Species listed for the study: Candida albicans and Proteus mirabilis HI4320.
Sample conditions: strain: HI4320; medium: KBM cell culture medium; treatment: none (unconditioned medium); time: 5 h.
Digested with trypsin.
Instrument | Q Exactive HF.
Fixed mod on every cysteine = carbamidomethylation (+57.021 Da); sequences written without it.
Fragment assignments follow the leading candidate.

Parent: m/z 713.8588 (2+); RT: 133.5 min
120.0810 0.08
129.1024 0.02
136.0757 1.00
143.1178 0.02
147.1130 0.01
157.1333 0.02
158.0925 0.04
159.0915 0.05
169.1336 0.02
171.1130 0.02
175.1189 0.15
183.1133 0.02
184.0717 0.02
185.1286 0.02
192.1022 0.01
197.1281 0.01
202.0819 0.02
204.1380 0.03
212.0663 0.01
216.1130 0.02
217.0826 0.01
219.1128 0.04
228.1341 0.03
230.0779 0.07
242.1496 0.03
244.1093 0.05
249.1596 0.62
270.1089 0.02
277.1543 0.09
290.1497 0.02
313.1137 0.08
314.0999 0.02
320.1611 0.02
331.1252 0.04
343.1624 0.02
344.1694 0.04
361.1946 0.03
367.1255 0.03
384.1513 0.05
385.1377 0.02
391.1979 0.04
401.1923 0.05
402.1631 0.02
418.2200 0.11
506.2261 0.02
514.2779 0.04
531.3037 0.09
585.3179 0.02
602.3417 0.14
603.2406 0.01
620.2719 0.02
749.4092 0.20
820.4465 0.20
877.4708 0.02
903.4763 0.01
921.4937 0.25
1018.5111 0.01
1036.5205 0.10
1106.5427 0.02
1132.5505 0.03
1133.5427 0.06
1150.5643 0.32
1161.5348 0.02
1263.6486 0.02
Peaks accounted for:
  175.12 y1+
  361.19 y2+
  418.22 y3+
  531.30 y4+
  602.34 y5+
  749.41 y6+
  820.45 y7+
  921.49 y8+
  1036.52 y9+
  1150.56 y10+
  1263.65 y11+
  277.15 b2+
  391.20 b3+
  506.23 b4+
  158.09 y1-NH3+
  344.17 y2-NH3+
  401.19 y3-NH3+
  514.28 y4-NH3+
  585.32 y5-NH3+
  903.48 y8-H2O+
  1018.51 y9-H2O+
  1132.55 y10-H2O+
  1133.54 y10-NH3+
  249.16 a2+
  143.12 internal-LG-CO
  157.13 internal-AL-CO
  171.11 internal-LG
  185.13 internal-AL
  202.08 internal-ND-CO
  216.11 internal-GW-CO
  217.08 internal-DT
  219.11 internal-AF
  228.13 internal-IN
  230.08 internal-ND
  242.15 internal-ALG
  244.11 internal-GW
  290.15 internal-AFA
  313.11 internal-NDT-H2O
  320.16 internal-TAF
  331.13 internal-NDT
  343.16 internal-IND
  402.16 internal-NDTA
  120.08 Imm-F
  136.08 Imm-Y
  159.09 Imm-W
Call: YINDTAFALGWR - 99%
Modified residues: none
Formula: C67H95N17O18
Monoisotopic mass: 1425.7041 Da
Explained intensity: 92%
Backbone bonds with an ion: 11 of 11
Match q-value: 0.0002
Protein match: Glutamate synthase [NADPH] small chain (gltD, B4EXM6)
Residues: 126-137
Species: Proteus mirabilis
Measured neutral mass: 1425.703 Da
Order not shown by the fragments: none